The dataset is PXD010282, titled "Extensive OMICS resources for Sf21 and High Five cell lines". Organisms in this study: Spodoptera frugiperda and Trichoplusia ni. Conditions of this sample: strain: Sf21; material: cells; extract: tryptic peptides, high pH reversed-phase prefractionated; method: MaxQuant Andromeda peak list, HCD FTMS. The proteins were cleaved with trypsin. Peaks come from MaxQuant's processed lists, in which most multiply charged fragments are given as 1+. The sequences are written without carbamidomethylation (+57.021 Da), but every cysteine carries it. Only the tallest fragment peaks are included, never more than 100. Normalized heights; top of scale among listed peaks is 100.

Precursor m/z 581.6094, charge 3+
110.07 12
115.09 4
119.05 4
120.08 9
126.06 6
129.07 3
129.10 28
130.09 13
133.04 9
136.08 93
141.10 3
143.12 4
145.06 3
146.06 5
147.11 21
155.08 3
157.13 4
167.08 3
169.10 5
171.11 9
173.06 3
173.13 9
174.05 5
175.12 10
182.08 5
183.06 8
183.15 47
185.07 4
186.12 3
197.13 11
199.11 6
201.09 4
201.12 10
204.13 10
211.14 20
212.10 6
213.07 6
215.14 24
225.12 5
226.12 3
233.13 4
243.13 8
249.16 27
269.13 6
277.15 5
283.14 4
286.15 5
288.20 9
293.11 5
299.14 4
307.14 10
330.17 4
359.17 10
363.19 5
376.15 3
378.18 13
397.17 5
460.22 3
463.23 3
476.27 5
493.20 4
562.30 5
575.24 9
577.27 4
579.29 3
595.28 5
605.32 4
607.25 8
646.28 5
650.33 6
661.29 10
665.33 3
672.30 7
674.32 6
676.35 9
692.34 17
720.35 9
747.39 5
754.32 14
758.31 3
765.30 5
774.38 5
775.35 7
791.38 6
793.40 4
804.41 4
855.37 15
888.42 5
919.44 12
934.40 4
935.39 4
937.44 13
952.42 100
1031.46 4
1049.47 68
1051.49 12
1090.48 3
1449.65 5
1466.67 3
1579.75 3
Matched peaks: 175.12 is y1+, 720.35 is y7+, 791.38 is y8+, 579.29 is b6+, 650.33 is b7+, 661.29 is b14-H2O++, 110.07 is Imm-H, 133.04 is Imm-C(cam)
Sequence: HELGAAAAACAGMQATGR
Posterior probability: 0.50
Not ruled out: n/a